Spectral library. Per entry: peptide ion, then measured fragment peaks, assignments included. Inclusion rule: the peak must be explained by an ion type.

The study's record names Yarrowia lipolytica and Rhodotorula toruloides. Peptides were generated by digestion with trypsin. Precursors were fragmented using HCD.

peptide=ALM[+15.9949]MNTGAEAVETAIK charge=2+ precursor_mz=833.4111
<pre>
129.103, Intensität 7 [y1-H2O]
130.085, Intensität 8 [y1-NH3]
147.112, Intensität 11 [y1]
157.133, Intensität 22 [a2]
185.127, Intensität 23 [b2]
260.196, Intensität 9 [y2]
261.127, Intensität 8 [LM[+15.9949] internal]
279.084, Intensität 19 [M[+15.9949]M internal]
331.233, Intensität 11 [y3]
332.163, Intensität 100 [b3]
393.124, Intensität 15 [M[+15.9949]MN internal]
432.280, Intensität 23 [y4]
561.323, Intensität 29 [y5]
577.249, Intensität 8 [b5]
660.391, Intensität 12 [y6]
731.427, Intensität 15 [y7]
824.901, Intensität 29 [parent-NH3++]
860.465, Intensität 22 [y8]
988.529, Intensität 66 [y10]
1089.575, Intensität 43 [y11]
1203.619, Intensität 48 [y12]
1317.632, Intensität 13 [y13-NH3]
1318.631, Intensität 21 [y13-NH3 iso1]
1334.656, Intensität 26 [y13]
</pre>
How sure: near certain

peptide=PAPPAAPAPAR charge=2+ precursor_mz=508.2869
<pre>
141.101, Intensität 3 [a2]
169.095, Intensität 6 [b2]
240.132, Intensität 2 [PAA internal]
266.148, Intensität 2 [b3]
337.185, Intensität 3 [APPA internal]
375.714, Intensität 13 [y8++]
424.240, Intensität 100 [y9++]
505.274, Intensität 1 [b6]
511.296, Intensität 9 [y5]
582.333, Intensität 3 [y6]
653.370, Intensität 4 [y7]
750.421, Intensität 15 [y8]
847.473, Intensität 6 [y9]
</pre>
How sure: near certain